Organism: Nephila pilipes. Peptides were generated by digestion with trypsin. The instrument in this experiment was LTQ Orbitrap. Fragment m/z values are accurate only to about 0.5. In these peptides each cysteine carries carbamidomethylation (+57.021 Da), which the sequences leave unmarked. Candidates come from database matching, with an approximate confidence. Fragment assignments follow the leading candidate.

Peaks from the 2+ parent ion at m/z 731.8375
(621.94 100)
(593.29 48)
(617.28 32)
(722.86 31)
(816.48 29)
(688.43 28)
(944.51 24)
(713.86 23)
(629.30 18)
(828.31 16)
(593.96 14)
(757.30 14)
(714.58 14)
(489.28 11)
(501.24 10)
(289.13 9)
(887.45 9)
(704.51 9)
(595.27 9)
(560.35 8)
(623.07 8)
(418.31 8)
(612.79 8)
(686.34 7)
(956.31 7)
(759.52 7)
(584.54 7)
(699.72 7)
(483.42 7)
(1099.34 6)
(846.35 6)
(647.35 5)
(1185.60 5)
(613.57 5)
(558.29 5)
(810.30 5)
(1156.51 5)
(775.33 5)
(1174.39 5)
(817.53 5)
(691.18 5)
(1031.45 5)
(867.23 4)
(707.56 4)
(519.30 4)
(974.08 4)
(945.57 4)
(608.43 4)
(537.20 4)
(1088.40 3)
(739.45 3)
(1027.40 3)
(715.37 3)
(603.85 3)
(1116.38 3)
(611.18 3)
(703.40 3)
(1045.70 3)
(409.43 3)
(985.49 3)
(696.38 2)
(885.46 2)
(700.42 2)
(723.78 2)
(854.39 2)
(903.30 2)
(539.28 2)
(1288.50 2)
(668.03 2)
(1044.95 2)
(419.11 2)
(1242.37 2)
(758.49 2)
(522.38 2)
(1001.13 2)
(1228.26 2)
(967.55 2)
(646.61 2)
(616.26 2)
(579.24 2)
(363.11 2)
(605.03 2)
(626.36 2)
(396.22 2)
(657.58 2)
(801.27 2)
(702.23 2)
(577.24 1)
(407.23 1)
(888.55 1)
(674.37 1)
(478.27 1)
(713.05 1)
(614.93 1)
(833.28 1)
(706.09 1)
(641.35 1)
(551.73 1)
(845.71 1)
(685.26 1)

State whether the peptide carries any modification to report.
Negative.

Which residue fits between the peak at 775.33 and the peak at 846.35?
Peak-to-peak difference 71.02; matches alanine (A), residue mass 71.04.

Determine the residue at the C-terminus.
Arginine, R.

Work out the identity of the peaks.
289.13 y3, 617.28 y7, 688.43 y8, 759.52 y9, 816.48 y10, 1185.60 y15, 593.29 y15++, 621.94 y16++, 703.40 y17++, 489.28 b6, 560.35 b7, 647.35 b8, 704.51 b9, 775.33 b10, 846.35 b11, 885.46 y11-H2O, 629.30 b8-H2O, 686.34 b9-H2O, 757.30 b10-H2O, 828.31 b11-H2O, 1156.51 b15-H2O, 722.86 precursor-H2O++, 758.49 b10-H2O 13C, 817.53 y10 13C

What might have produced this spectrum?
GYGPGGASGAAAAADGGR (confident)

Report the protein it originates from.
Major ampullate spidroin 3B variant 1 (MaSp3B1, A0A8X6QY90), residues 348 to 365.